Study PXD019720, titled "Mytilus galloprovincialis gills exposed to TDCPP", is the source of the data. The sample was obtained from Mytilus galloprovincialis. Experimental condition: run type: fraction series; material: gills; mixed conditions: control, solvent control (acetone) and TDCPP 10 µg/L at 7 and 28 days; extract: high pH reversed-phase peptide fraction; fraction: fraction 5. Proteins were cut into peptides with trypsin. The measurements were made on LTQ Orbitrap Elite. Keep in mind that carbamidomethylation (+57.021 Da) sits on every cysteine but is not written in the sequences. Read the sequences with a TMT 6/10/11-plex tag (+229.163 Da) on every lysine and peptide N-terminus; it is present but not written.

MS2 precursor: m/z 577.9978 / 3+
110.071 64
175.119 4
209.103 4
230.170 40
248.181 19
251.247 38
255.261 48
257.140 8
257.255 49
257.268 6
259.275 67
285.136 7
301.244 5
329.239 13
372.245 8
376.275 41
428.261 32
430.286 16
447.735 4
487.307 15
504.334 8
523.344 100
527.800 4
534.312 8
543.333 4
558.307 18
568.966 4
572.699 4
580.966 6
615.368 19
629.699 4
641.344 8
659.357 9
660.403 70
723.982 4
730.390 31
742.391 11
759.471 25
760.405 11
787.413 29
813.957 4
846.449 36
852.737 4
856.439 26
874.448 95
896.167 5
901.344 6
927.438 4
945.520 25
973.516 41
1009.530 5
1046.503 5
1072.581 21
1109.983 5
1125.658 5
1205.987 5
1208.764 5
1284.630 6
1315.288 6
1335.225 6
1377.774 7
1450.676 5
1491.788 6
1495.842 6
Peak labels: 376.275 [y1 +K]; 523.344 [y2 +F]; 660.403 [y3 +H]; 759.471 [y4 +V]; 329.239 [b1 +V]; 430.286 [b2 +T]; 487.307 [b3 +G]; 615.368 [b4 +Q]; 730.390 [b5 +D]; 787.413 [b6 +G]; 874.448 [b7 +S]; 973.516 [b8 +V]; 1072.581 [b9 +V]; 856.439 [b7-H2O]; 301.244 [a1]; 846.449 [a7]; 945.520 [a8]; 257.140 [int. HF-CO]; 285.136 [int. HF]; 110.071 [imm. H]; 230.170 [cleaved tag]
First choice: VTGQDGSVVHFK - 0.99
Chemical formula: C72[13C]8H128N18[15N]2O22; Calculated monoisotopic mass: 1730.9721 Da; Precursor error: -0.3 ppm; Bond coverage: 11 of 11; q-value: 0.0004; Protein's organism: Mytilus galloprovincialis; Residues whose order the peaks leave open: none